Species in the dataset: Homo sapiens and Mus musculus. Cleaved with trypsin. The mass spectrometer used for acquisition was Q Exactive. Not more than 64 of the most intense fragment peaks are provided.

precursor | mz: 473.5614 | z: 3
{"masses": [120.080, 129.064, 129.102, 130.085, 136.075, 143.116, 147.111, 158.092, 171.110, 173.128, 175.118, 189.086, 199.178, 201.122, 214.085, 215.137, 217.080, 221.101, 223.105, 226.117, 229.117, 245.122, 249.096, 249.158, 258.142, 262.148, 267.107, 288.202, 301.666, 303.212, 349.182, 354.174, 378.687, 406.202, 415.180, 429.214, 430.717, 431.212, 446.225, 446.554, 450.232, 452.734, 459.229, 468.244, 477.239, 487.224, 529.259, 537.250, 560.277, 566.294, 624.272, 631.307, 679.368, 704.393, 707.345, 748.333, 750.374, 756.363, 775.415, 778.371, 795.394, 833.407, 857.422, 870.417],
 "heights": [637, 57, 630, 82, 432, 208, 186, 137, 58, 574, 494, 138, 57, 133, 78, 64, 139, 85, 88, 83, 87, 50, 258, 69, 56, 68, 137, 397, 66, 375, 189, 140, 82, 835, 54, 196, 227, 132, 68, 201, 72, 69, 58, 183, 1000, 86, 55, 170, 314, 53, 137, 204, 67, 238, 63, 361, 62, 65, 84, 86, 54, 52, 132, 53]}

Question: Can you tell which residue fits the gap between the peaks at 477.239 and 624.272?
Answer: The interval measures 147.033 and matches methionine (M) with oxidation, residue mass 147.035.

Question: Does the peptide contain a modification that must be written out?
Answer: Yes, list oxidation on M7.

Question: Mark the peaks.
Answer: 175.12 y1; 262.15 y2; 349.18 y3; 406.20 y4; 477.24 y5; 624.27 y6; 795.39 b6; 158.09 y1-NH3; 245.12 y2-NH3; 459.23 y5-H2O; 560.28 y6-CH4SO; 707.35 y7-CH4SO; 354.17 b3-H2O; 468.24 b4-NH3; 631.31 b5-NH3; 778.37 b6-NH3; 120.08 F immonium; 136.08 Y immonium

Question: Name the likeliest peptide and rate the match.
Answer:
1) QDKIYFM(+15.99)AGSSR (99%)

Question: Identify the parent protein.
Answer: Endoplasmin (HSP90B1, P14625, Homo sapiens), residues 535 to 546 (not unique: other genes encoding it, 1).

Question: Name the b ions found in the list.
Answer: b6.

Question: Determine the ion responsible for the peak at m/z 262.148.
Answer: The ion y2 gives the peak at m/z 262.148; it corresponds to the last 2 residues (SR), charge 1+.